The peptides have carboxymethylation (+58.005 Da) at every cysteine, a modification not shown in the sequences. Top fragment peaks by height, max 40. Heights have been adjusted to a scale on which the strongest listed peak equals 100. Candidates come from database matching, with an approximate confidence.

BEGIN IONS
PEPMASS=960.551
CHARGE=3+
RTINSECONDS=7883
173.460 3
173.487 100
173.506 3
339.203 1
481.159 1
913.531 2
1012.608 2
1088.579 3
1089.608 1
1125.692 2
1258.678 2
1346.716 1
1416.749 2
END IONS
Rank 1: ILLSQTTGVVIPLQASGLEDISLVSTPK (0.60)
Peak identities: 913.531 b(9) | 1012.608 b(10) | 1088.579 y(10) | 1125.692 b(11) | 1258.678 y(12) | 1416.749 y(14)

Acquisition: Sample origin: Sus scrofa. Experimental condition: material: vocal fold; treatment: decellularized. Proteins were proteolysed with trypsin. These spectra were measured on Orbitrap Fusion.